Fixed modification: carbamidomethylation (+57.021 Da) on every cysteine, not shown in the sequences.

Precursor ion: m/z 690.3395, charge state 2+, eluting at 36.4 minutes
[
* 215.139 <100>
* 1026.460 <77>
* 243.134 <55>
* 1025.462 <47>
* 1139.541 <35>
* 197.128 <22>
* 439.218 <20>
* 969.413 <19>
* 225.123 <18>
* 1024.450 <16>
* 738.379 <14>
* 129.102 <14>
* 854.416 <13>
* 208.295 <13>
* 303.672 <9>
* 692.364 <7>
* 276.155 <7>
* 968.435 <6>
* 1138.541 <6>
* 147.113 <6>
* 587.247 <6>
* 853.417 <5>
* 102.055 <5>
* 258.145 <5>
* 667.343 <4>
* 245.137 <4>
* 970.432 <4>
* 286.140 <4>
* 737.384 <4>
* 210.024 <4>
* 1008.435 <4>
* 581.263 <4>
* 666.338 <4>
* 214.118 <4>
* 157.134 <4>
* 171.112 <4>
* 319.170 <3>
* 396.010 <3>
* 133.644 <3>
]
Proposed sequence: ELIGDDANLYEK
Chance of being right: 99%
Chemical formula: C60H94N14O23; Monoisotopic mass: 1378.6616 Da; Mass error: +2.0 ppm; Share of listed intensity explained: 44%; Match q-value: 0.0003; Protein match: Isoleucine--tRNA ligase (ileS, A0AAQ0FG42); Position in protein: 534-545
Ion assignments:
| m/z | ion |
|---|---|
| 147.113 | y1 +K |
| 276.155 | y2 +E |
| 439.218 | y3 +Y |
| 737.384 | y6 +ANL |
| 1024.450 | y9 +GDD |
| 243.134 | b2 +EL |
| 129.102 | y1-H2O |
| 258.145 | y2-H2O |
| 225.123 | b2-H2O |
| 102.055 | a1 |
| 215.139 | a2 |
| 171.112 | int(IG) |
| 286.140 | int(IGD) |

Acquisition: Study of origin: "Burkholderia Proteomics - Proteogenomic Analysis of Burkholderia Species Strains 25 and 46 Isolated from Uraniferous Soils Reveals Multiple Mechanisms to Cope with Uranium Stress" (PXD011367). Biological source: Burkholderia sp. H5.7(2011). The sample: strain: SRS-46; genome: SAMN08567954; material: cells; treatment: untreated (no uranium); dose: 0 µM uranium; time: 1 day; medium: 4 M medium with 0.04% yeast extract. Enzyme: trypsin. MS/MS acquired on Q Exactive.